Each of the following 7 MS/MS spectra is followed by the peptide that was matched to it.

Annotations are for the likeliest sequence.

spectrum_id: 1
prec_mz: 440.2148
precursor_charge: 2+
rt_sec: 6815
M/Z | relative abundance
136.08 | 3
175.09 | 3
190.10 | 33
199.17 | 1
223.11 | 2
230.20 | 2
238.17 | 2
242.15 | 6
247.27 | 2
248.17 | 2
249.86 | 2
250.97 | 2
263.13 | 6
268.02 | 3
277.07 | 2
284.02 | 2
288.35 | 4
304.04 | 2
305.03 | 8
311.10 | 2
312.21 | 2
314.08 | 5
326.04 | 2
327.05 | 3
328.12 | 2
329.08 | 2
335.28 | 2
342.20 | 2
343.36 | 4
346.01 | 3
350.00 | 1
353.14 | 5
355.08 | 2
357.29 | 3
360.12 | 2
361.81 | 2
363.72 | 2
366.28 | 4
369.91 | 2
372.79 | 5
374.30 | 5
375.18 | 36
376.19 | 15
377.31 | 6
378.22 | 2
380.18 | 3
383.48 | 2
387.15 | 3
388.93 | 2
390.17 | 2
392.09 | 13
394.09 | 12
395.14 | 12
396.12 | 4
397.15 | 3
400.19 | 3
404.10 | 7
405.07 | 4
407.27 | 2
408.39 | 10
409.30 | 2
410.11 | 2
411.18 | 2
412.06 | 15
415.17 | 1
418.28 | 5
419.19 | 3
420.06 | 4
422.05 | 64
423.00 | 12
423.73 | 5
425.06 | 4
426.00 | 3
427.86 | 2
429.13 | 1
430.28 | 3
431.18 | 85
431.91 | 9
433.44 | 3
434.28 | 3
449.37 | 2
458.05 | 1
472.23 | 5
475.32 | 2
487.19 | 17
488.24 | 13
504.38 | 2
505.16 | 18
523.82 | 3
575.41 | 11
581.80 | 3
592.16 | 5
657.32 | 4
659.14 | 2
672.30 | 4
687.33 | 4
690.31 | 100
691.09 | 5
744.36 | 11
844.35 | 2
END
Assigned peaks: y1 at 175.09, y3 at 375.18, y4 at 488.24, y5 at 575.41, y6 at 690.31, b1 at 190.10, b2 at 305.03, b3 at 392.09, b4 at 505.16, b5 at 592.16, y6-H2O at 672.30, b4-H2O at 487.19, b6-H2O at 687.33, p-H2O^2 at 431.18
Best match: [Acetyl]-M[Oxidation]DSISLR [0.99]
From protein: 3-alpha-hydroxysteroid dehydrogenase (Akr1c9, P23457)
Location: 1-7
Organism: Rattus norvegicus
Precursor neutral mass: 878.415 Da

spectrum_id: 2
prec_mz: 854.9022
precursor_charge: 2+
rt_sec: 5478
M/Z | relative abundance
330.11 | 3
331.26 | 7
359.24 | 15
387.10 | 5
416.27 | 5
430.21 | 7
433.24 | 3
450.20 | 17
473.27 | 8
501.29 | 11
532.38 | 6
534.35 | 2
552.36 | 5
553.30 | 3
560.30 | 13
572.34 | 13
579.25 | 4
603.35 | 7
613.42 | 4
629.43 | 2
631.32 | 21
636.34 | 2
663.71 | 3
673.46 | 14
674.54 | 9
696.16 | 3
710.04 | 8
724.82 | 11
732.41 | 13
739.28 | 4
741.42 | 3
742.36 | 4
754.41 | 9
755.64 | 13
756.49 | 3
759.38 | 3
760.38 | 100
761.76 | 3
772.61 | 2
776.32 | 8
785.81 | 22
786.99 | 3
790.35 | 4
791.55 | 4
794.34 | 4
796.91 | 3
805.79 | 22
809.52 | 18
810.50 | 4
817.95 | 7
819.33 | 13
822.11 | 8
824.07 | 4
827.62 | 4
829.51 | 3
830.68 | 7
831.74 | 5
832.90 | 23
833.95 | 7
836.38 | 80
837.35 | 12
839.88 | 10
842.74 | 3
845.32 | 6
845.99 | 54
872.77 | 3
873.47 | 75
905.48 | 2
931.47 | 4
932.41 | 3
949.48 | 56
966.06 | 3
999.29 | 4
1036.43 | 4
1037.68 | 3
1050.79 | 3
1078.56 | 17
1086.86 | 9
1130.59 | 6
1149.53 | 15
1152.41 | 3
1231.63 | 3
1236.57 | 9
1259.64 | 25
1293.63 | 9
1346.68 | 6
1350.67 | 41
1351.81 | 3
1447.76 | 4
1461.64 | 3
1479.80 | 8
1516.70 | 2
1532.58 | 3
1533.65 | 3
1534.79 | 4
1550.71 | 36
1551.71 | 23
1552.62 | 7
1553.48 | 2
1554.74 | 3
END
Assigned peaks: y4 at 450.20, y5 at 579.25, y6 at 739.28, y7 at 836.38, y8 at 949.48, y9 at 1078.56, y10 at 1149.53, y11 at 1236.57, y12 at 1293.63, y13 at 1350.67, b1 at 359.24, b2 at 416.27, b3 at 473.27, b4 at 560.30, b5 at 631.32, b6 at 760.38, b7 at 873.47, b9 at 1130.59, b10 at 1259.64, b11 at 1346.68, b12 at 1447.76, b13 at 1534.79, y4-NH3 at 433.24, y7-NH3 at 819.33, y8-H2O at 931.47, b5-H2O at 613.42, b6-H2O at 742.36, b13-H2O at 1516.70, a1 at 331.26, a4 at 532.38, a5 at 603.35, a6 at 732.41, a10 at 1231.63, p-H2O^2 at 845.99, y7 M+1 at 837.35, y13 M+1 at 1351.81
Best match: [TMT6plex]-EGGSAELPC[Carbamidomethyl]ESTSR [0.99]
From protein: T-cell surface glycoprotein CD4 (Cd4, P05540)
Location: 35-48
Organism: Rattus norvegicus
Precursor neutral mass: 1707.790 Da

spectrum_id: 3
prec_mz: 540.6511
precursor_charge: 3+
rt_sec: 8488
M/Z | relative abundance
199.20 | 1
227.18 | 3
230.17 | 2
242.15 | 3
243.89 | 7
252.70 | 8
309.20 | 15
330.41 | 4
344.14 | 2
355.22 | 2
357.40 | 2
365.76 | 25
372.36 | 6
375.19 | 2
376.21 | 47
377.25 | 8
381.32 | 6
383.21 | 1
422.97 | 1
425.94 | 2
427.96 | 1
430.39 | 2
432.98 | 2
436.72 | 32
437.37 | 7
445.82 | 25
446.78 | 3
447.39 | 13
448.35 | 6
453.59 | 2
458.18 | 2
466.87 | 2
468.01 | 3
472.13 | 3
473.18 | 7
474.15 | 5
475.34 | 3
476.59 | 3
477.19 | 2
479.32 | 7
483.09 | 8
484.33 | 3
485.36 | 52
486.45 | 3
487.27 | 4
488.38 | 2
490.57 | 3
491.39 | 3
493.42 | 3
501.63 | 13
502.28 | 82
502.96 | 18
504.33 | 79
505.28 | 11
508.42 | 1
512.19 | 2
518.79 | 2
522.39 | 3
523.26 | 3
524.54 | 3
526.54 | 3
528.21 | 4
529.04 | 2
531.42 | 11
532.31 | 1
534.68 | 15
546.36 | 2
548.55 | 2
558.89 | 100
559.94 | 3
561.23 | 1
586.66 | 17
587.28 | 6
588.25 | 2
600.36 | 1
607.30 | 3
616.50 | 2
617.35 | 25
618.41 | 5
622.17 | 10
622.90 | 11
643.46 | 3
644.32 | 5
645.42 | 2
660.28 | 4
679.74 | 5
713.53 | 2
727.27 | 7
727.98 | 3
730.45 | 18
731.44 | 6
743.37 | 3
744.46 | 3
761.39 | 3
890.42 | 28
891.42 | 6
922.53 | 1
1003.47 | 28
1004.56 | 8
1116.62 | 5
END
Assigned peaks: y1 at 376.21, y2 at 504.33, y3 at 617.35, y3^2 at 309.20, y4 at 730.45, y4^2 at 365.76, y5^2 at 430.39, y8^3 at 483.09, b3 at 660.28, b4 at 761.39, b4^2 at 381.32, b5 at 890.42, b5^2 at 445.82, b6 at 1003.47, b6^2 at 502.28, b7 at 1116.62, b7^2 at 558.89, b8^2 at 622.90, y2-NH3 at 487.27, b4-H2O at 743.37, b5-H2O^2 at 436.72, p-H2O^3 at 534.68, y1 M+1 at 377.25, y2 M+1 at 505.28, y3 M+1 at 618.41, y4 M+1 at 731.44, b5 M+1 at 891.42, b6 M+1 at 1004.56
Best match: [Acetyl]-MEK[TMT6plex]TELIQK[TMT6plex] [0.98]
From protein: 14-3-3 protein theta (Ywhaq, P68255)
Location: 1-9
Organism: Rattus norvegicus
Precursor neutral mass: 1618.931 Da

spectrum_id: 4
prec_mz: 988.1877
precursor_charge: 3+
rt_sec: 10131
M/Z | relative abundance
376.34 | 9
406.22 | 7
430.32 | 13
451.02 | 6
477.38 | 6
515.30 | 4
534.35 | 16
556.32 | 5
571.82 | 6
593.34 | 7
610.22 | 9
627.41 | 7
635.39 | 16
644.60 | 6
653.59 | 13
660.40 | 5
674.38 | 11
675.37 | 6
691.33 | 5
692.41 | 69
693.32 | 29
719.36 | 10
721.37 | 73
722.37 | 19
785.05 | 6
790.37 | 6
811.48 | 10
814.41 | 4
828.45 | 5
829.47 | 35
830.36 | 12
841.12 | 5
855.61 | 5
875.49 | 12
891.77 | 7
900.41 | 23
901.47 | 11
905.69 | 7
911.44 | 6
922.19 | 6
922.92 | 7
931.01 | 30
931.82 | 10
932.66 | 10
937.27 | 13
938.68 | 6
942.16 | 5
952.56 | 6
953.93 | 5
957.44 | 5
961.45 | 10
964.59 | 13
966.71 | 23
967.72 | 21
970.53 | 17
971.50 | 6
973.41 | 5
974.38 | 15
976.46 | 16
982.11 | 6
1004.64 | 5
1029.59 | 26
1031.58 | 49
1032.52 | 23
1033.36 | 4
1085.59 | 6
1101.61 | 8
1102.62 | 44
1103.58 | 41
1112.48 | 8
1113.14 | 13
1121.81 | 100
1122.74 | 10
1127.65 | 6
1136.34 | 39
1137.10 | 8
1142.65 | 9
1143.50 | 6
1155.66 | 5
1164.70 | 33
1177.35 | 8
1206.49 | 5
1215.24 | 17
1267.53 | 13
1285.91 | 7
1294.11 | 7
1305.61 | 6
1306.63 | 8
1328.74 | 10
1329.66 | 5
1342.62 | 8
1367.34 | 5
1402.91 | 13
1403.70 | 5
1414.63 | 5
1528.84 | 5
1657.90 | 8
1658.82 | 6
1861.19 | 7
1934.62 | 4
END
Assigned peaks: y1 at 376.34, y2 at 477.38, y3 at 534.35, y4 at 635.39, y5 at 692.41, y6 at 829.47, y7 at 900.41, y8 at 1029.59, y8^2 at 515.30, y9 at 1142.65, y9^2 at 571.82, y10 at 1305.61, y10^2 at 653.59, y15^2 at 931.01, y16^2 at 966.71, y20^2 at 1121.81, y22^2 at 1267.53, b2 at 430.32, b3 at 593.34, b4 at 721.37, b6 at 875.49, b8 at 1031.58, b9 at 1102.62, b11 at 1328.74, b13 at 1528.84, b14 at 1657.90, b19^2 at 1136.34, b20^2 at 1164.70, b21^2 at 1215.24, b23^2 at 1294.11, y5-H2O at 674.38, y6-H2O at 811.48, b9-NH3 at 1085.59, b20-H2O^2 at 1155.66, y5 M+1 at 693.32, b4 M+1 at 722.37, y6 M+1 at 830.36, y7 M+1 at 901.47, b8 M+1 at 1032.52, y9 M+1 at 1143.50, b11 M+1 at 1329.66, b14 M+1 at 1658.82
Best match: [TMT6plex]-SLYQPGGVAPESLEYIEAHGTGTK[TMT6plex] [0.99]
From protein: Fatty acid synthase (Fasn, P12785)
Location: 275-298
Organism: Rattus norvegicus
Precursor neutral mass: 2961.541 Da

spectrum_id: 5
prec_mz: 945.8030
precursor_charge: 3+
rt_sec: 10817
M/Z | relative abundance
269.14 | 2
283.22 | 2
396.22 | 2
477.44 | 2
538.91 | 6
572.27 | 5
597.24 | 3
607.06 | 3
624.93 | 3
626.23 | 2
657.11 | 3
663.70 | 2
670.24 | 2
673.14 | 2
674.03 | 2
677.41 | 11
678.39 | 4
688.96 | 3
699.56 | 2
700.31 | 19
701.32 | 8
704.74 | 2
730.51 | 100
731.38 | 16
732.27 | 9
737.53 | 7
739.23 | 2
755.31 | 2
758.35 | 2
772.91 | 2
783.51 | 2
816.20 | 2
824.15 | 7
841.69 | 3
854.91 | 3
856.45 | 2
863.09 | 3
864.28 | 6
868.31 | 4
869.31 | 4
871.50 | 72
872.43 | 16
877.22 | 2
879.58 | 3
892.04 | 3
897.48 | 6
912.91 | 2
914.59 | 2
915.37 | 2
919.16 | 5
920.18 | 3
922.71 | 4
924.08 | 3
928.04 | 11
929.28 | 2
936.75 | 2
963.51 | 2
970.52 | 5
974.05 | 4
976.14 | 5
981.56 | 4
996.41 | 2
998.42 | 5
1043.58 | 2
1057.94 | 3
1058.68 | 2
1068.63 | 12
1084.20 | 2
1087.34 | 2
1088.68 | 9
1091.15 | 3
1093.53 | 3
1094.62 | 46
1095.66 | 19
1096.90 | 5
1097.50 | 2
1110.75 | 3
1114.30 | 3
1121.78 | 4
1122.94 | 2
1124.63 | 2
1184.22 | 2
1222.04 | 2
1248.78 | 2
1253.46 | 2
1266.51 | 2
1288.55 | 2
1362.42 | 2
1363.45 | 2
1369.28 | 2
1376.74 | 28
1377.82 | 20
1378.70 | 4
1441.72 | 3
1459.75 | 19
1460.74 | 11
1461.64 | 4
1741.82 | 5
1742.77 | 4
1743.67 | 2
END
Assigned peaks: y4 at 597.24, y7 at 868.31, y12 at 1459.75, y12^2 at 730.51, y15 at 1741.82, y15^2 at 871.50, y16^2 at 928.04, y19^2 at 1068.63, b3 at 572.27, b4 at 700.31, b7 at 981.56, b8 at 1094.62, b11 at 1376.74, b11^2 at 688.96, b12^2 at 737.53, b4 M+1 at 701.32, b8 M+1 at 1095.66, b11 M+1 at 1377.82, y12 M+1 at 1460.74, y15 M+1 at 1742.77
Best match: [TMT6plex]-LQTQPPSLPGQPPM[Oxidation]YSGTIDC[Carbamidomethyl]FR [0.90]
From protein: Mitochondrial carnitine/acylcarnitine carrier protein (Slc25a20, P97521)
Location: 38-60
Organism: Rattus norvegicus
Precursor neutral mass: 2834.387 Da

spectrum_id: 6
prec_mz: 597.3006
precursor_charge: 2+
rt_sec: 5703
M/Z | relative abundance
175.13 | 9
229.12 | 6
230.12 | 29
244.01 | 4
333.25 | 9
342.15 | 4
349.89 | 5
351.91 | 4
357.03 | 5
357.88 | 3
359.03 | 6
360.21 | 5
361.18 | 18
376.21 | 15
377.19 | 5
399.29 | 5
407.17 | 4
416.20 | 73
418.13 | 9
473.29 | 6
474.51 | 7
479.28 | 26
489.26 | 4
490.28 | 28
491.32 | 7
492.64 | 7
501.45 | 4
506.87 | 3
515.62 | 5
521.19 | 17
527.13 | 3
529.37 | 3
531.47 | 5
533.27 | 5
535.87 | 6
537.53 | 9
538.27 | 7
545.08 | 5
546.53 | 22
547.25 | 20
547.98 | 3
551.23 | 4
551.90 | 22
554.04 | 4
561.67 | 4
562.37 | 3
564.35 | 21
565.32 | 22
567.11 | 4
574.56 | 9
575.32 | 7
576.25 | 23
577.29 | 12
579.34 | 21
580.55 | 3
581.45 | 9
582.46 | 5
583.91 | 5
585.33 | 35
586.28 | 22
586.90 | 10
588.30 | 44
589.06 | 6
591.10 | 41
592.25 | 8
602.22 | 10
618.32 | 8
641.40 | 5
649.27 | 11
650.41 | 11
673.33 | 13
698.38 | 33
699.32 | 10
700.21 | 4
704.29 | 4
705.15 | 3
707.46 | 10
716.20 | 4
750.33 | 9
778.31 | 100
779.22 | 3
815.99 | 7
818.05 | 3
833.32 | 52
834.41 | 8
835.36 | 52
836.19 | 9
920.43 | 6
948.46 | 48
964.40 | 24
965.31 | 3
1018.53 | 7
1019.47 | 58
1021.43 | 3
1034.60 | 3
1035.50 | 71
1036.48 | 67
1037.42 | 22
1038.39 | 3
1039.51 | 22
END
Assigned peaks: y1 at 175.13, y4 at 416.20, y6 at 602.22, y7 at 673.33, y8 at 833.32, b1 at 361.18, b2 at 521.19, b4 at 649.27, b5 at 778.31, b6 at 835.36, b7 at 948.46, b8 at 1019.47, y2-NH3 at 229.12, y3-NH3 at 342.15, y4-NH3 at 399.29, y6-NH3 at 585.33, a1 at 333.25, a3 at 564.35, a5 at 750.33, a7 at 920.43, p-H2O^2 at 588.30, b5 M+1 at 779.22, y8 M+1 at 834.41, b6 M+1 at 836.19
Best match: [TMT6plex]-MC[Carbamidomethyl]AGEGLAR [0.99]
Precursor neutral mass: 1192.587 Da

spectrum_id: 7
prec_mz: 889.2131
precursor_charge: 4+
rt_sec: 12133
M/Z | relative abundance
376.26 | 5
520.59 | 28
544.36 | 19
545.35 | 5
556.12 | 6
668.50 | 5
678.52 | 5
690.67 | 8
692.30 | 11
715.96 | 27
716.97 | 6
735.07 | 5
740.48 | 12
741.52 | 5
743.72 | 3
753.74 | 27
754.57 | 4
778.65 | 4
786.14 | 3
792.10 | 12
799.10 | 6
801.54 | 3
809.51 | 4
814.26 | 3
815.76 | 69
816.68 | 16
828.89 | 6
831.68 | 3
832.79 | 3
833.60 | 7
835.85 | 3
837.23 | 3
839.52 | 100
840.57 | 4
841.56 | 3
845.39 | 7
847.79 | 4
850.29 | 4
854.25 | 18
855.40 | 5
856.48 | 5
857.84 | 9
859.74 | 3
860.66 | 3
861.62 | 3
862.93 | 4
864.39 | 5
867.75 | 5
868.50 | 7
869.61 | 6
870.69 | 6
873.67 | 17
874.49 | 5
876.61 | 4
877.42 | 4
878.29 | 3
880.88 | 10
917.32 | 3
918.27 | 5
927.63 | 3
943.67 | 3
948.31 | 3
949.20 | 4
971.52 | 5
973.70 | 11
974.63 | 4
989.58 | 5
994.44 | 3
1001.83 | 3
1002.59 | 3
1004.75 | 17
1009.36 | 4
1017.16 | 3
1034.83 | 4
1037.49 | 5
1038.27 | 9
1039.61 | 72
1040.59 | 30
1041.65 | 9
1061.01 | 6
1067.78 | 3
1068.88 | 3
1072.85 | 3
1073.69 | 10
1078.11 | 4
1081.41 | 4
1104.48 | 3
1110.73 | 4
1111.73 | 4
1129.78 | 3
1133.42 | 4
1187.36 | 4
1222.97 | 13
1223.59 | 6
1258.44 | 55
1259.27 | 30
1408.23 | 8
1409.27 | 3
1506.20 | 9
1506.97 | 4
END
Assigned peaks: y1 at 376.26, y3 at 544.36, y5 at 740.48, y8 at 1039.61, y8^2 at 520.59, y9 at 1110.73, b16^2 at 973.70, b22^2 at 1222.97, b23^2 at 1258.44, b28^2 at 1506.20, y3 M+1 at 545.35, y5 M+1 at 741.52, y8 M+1 at 1040.59
Best match: [TMT6plex]-C[Carbamidomethyl]FYLGHSSPTPGVEALGAALDAAPSDPVPAK[TMT6plex] [0.99]
From protein: Long-chain fatty acid transport protein 5 (Slc27a5, Q9ES38)
Location: 249-279
Organism: Rattus norvegicus
Precursor neutral mass: 3552.823 Da

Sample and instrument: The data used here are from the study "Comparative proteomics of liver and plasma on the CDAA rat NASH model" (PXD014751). The origin of the sample is Rattus norvegicus. Conditions of this sample: strain: Han Wistar (RjHan:WI); time: 12 weeks on diet; diet: CDAA and CSAA animals mixed in one TMT plex. Proteolysis: trypsin. The spectra come from Orbitrap Fusion Lumos, and fragmentation was by CID. Expect fragment mass errors of up to 0.5 m/z.